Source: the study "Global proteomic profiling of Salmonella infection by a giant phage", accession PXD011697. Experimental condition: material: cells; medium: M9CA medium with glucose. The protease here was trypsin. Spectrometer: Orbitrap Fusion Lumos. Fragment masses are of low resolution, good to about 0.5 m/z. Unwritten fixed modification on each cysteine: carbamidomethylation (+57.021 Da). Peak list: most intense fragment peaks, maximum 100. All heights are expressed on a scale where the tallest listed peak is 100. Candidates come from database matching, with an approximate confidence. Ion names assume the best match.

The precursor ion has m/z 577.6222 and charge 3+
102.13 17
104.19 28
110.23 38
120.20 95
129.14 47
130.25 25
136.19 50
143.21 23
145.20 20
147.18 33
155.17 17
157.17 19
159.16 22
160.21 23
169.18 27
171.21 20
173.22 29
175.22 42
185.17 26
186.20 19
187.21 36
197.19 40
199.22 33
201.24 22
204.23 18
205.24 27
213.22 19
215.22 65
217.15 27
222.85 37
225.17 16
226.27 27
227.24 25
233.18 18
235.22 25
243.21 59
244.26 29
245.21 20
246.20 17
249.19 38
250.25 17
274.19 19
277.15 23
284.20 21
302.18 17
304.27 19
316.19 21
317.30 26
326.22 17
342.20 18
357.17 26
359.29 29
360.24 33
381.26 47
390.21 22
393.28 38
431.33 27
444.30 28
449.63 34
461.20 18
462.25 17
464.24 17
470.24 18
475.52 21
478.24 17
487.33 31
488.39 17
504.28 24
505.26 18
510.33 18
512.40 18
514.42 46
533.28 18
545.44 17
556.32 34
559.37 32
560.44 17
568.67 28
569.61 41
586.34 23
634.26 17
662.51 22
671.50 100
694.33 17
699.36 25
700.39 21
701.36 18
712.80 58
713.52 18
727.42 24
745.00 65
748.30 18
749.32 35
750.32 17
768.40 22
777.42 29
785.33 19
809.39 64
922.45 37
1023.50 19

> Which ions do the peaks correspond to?
175.22 y1 +R, 444.30 y3 +IR, 222.85 y3^2+, 559.37 y4 +D, 785.33 y6 +PE, 393.28 y6^2+, 449.63 y7^2+ +L, 514.42 y8^2+ +E, 671.50 y10^2+ +WQ, 745.00 y11^2+ +M(ox), 809.39 y12^2+ +E, 243.21 b2 +LE, 390.21 b3 +M(ox), 215.22 a2, 159.16 imm W

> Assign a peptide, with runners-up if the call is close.
LEM(ox)WQELPEDIRR 99%

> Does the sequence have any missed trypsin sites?
Cleavage did not occur after R12; the total is 1.